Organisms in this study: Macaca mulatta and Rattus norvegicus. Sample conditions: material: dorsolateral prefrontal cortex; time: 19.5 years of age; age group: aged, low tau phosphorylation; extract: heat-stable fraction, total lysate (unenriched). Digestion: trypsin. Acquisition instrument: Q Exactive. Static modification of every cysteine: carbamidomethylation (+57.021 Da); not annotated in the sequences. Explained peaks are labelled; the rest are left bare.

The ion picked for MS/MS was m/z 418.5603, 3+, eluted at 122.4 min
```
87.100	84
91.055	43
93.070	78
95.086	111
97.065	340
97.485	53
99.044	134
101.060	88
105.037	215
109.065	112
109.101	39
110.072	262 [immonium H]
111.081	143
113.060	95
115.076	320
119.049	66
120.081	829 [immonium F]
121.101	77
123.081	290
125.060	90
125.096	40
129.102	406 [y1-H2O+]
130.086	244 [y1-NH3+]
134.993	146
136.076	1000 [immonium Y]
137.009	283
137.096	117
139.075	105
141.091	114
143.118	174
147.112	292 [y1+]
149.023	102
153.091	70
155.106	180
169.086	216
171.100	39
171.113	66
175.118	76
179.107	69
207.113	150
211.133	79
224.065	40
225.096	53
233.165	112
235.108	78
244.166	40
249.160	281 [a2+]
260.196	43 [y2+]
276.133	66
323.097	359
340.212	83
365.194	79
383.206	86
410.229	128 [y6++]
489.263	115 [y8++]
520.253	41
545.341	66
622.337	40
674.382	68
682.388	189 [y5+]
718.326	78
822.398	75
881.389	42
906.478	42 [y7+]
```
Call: LYASHFQFIK
How sure: 0.99
Lower-ranked matches: none found
PTMs: none
Chemical formula: C62H88N14O14
Calculated monoisotopic mass: 1252.6604 Da
Precursor mass error: -1.1 ppm
Bond coverage: 6 of 9
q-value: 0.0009
From protein: ADP-ribose pyrophosphatase, mitochondrial (NUDT9, G7MTD1)
Location: 320-329
Taxon: Macaca mulatta
Measured neutral mass: 1252.659 Da
Residues whose order the peaks leave open: L1-Y2, F6-F8